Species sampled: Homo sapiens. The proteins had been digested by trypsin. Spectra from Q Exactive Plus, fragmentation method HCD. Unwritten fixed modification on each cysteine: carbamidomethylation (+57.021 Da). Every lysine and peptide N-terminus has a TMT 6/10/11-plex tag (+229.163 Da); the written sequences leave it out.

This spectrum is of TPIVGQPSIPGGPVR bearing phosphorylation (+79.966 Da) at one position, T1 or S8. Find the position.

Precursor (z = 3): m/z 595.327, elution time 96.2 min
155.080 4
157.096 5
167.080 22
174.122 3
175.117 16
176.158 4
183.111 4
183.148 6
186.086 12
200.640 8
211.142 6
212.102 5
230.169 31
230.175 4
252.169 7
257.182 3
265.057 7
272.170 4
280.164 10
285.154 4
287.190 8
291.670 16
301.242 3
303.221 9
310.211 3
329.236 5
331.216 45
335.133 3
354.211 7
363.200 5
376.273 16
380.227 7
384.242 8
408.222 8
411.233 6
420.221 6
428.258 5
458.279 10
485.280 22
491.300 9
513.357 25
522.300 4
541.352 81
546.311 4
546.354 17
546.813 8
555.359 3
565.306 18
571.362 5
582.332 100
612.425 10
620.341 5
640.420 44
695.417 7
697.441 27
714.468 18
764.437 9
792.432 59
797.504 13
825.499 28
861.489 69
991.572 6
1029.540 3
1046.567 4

TPIVGQPS(ph)IPGGPVR, with S8 as the site. What is seen for b1 at 331.216, b3 at 541.352 and b4 at 640.420 fits S8 and does not fit T1.

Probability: 0.99
Fragment ions: internal PG at 155.080, internal VG at 157.096, y1 at 175.117, internal PI-CO at 183.148, internal GQ at 186.086, internal PI at 211.142, internal PGG at 212.102, tag ion at 230.169, internal PS(ph) at 265.057, internal VGQ at 285.154, y6++ at 291.670, a1 at 303.221, internal PIV at 310.211, b1 at 331.216, y3-NH3 at 354.211, internal PGGPV at 408.222, y4-NH3 at 411.233, y4 at 428.258, y5 at 485.280, a3 at 513.357, b3 at 541.352, y6-NH3 at 565.306, y6 at 582.332, a4 at 612.425, b4 at 640.420, y7 at 695.417, b5 at 697.441, y8-H3PO4 at 764.437, a6 at 797.504, b6 at 825.499, y9-H3PO4 at 861.489, b8-H3PO4 at 991.572, y11-H3PO4 at 1046.567